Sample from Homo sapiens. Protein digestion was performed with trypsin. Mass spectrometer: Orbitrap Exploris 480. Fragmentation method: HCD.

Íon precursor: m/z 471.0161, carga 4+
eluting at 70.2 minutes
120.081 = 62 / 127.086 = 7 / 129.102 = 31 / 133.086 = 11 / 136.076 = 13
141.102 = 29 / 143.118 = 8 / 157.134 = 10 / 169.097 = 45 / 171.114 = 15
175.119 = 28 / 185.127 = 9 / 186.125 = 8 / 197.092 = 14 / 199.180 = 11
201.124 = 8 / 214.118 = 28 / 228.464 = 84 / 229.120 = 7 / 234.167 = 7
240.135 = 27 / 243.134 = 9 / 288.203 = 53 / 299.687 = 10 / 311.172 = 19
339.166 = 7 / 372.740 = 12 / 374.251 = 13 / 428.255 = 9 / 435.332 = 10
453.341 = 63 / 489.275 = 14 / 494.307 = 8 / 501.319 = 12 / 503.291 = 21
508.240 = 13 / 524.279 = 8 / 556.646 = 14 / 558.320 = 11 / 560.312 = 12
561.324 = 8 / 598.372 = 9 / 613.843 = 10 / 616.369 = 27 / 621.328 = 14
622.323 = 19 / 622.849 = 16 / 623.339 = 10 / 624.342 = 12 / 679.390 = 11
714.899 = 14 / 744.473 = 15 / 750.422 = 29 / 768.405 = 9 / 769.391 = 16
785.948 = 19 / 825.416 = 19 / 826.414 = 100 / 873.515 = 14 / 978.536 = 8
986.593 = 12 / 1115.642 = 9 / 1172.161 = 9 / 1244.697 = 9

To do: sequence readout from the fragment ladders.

For the precursor at m/z 471.0161 in charge state 4+, the neutral mass is 1880.035 Da.

y series | from C-terminus | start H2O + H+ (19.018):
y1 175.119: +156.101 = R
y3 374.251: +199.132 = a mass that would fit A + K
y4 503.291: +129.040 = E
y5 616.369: +113.078 = L/I
y6 744.473: +128.104 = K
y7 873.515: +129.042 = E
y8 986.593: +113.078 = L/I
y9 1115.642: +129.049 = E
y10 1244.697: +129.055 = E
Beyond the last y ion, up to the whole peptide (MH+): 636.35 = a gap, not read here

The b ions, taken from the N-terminus, build up from a proton (1.007):
b2 214.118: +213.111 = a mass that would fit G + R, or N + V
b3 311.172: +97.054 = P
b? 524.279: +213.107 = a mass that would fit G + R, or N + V

Across the two ladders, b 524.279 to the complement of y 1244.697: 113.07 = L/I

So far the sequence reads (213.111 Da)P(213.107 Da)LEELEKLE(199.132 Da)R, with masses in place of the unread parts. Mass does not tell L from I, so L stands for either.

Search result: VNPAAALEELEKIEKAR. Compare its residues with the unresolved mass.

213.111: VN, 213.111 by calculation
213.107: AAA, 213.111 by calculation
199.132: KA, 199.132 by calculation
Calculated mass 1880.037 Da; observed 1880.035 Da.

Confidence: confident
Assignments: 175.119 = y(1) | 186.125 = a(2) | 197.092 = b(2)-NH3 | 214.118 = b(2) | 240.135 = int(PAA) | 299.687 = y(5)-H2O^2 | 311.172 = b(3) | 372.740 = y(6)^2 | 374.251 = y(3) | 428.255 = y(7)-H2O^2 | 503.291 = y(4) | 524.279 = b(6) | 556.646 = y(15)^3 | 558.320 = y(9)^2 | 598.372 = y(5)-H2O | 613.843 = y(10)-H2O^2 | 616.369 = y(5) | 622.849 = y(10)^2 | 624.342 = b(12)-H2O^2 | 679.390 = y(11)^2 | 714.899 = y(12)^2 | 744.473 = y(6) | 750.422 = y(13)^2 | 785.948 = y(14)^2 | 873.515 = y(7) | 986.593 = y(8) | 1115.642 = y(9) | 1244.697 = y(10)